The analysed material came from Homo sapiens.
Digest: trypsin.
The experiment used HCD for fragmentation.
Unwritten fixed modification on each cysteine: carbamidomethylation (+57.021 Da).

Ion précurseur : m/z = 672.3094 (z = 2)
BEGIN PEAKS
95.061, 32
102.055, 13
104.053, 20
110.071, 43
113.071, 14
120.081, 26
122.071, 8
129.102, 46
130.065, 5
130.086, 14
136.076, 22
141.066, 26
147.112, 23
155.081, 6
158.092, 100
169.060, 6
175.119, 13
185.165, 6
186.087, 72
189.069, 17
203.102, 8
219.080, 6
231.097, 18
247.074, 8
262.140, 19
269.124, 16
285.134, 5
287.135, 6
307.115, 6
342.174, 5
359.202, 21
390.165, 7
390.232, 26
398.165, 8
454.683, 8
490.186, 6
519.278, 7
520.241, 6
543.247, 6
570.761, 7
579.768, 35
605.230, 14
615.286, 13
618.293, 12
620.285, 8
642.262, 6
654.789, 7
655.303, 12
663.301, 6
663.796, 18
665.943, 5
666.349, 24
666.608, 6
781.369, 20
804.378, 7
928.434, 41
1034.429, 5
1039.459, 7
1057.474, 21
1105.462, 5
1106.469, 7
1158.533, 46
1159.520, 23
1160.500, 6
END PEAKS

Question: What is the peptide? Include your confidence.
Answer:
1. NATEFDFEKDK (prob. 0.99)

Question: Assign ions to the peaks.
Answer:
- 102.055: immonium E
- 120.081: immonium F
- 129.102: y(1)-H2O
- 130.086: y(1)-NH3
- 147.112: y(1)
- 158.092: a(2)
- 169.060: b(2)-NH3
- 186.087: b(2)
- 203.102: internal-TE-CO
- 231.097: internal-TE
- 262.140: y(2)
- 269.124: b(3)-H2O
- 287.135: b(3)
- 390.232: y(3)
- 398.165: b(4)-H2O
- 519.278: y(4)
- 520.241: y(8)-H2O++
- 570.761: y(9)-H2O++
- 579.768: y(9)++
- 615.286: y(10)++
- 663.301: precursor-H2O++
- 663.796: precursor-NH3++
- 666.349: y(5)
- 781.369: y(6)
- 928.434: y(7)
- 1039.459: y(8)-H2O
- 1057.474: y(8)
- 1158.533: y(9)

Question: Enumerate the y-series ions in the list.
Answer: y1, y2, y3, y4, y5, y6, y7, y8, y9 and y10.

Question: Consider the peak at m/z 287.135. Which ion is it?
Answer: m/z 287.135 is labelled b(3), which refers to the first 3 residues (NAT), charge 1+.

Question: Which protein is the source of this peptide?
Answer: MORC family CW-type zinc finger protein 3 (MORC3, Q14149), residues 206 to 216.